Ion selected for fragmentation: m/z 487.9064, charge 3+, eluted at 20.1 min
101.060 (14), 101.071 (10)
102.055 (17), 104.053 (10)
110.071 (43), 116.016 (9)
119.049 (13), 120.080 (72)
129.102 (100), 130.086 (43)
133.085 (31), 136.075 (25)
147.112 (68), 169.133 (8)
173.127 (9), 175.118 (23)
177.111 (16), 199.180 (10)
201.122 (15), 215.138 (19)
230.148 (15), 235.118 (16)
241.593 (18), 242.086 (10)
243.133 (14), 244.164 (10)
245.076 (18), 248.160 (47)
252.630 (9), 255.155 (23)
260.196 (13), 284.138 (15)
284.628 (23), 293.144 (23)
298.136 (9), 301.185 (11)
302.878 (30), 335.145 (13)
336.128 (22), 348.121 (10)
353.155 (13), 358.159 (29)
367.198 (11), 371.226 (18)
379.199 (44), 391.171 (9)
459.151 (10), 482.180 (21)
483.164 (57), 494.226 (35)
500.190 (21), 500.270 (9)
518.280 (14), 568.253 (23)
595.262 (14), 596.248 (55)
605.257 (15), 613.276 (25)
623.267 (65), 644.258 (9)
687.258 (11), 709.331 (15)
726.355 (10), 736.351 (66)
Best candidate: QSHM[Oxidation]LLIEDMTK
Probability: 99%
Calculated monoisotopic mass: 1460.7003 Da | Mass error: -2.0 ppm | Explained intensity: 65% | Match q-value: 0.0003 | Observed mass: 1460.697 Da | Order not fixed by the main ion series: Q1-H3
Peak labels:
101.060 (14) (n/a), 101.071 (10) (a1)
102.055 (17) (imm. E), 104.053 (10) (imm. M)
110.071 (43) (imm. H), 116.016 (9) (n/a)
119.049 (13) (n/a), 120.080 (72) (n/a)
129.102 (100) (y1-H2O), 130.086 (43) (y1-NH3)
133.085 (31) (n/a), 136.075 (25) (n/a)
147.112 (68) (y1), 169.133 (8) (n/a)
173.127 (9) (n/a), 175.118 (23) (n/a)
177.111 (16) (n/a), 199.180 (10) (n/a)
201.122 (15) (n/a), 215.138 (19) (internal IE-CO)
230.148 (15) (y2-H2O), 235.118 (16) (n/a)
241.593 (18) (b4-H2O++), 242.086 (10) (b4-NH3++)
243.133 (14) (internal IE), 244.164 (10) (n/a)
245.076 (18) (internal ED), 248.160 (47) (y2)
252.630 (9) (n/a), 255.155 (23) (n/a)
260.196 (13) (n/a), 284.138 (15) (n/a)
284.628 (23) (n/a), 293.144 (23) (n/a)
298.136 (9) (b5-H2O++), 301.185 (11) (n/a)
302.878 (30) (n/a), 335.145 (13) (b3-H2O)
336.128 (22) (b3-NH3), 348.121 (10) (internal DMT)
353.155 (13) (b3), 358.159 (29) (internal IED)
367.198 (11) (n/a), 371.226 (18) (n/a)
379.199 (44) (y3), 391.171 (9) (n/a)
459.151 (10) (n/a), 482.180 (21) (b4-H2O)
483.164 (57) (b4-NH3), 494.226 (35) (y4)
500.190 (21) (b4), 500.270 (9) (n/a)
518.280 (14) (n/a), 568.253 (23) (n/a)
595.262 (14) (b5-H2O), 596.248 (55) (b5-NH3)
605.257 (15) (y5-H2O), 613.276 (25) (b5)
623.267 (65) (y5), 644.258 (9) (n/a)
687.258 (11) (n/a), 709.331 (15) (b6-NH3)
726.355 (10) (b6), 736.351 (66) (y6)

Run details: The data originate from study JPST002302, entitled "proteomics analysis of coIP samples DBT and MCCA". The specimen is from Mus musculus. Conditions of this sample: genotype: wild type; treatment: anti-DBT antibody pull-down. Protease used: trypsin. Measured on Q Exactive (HCD).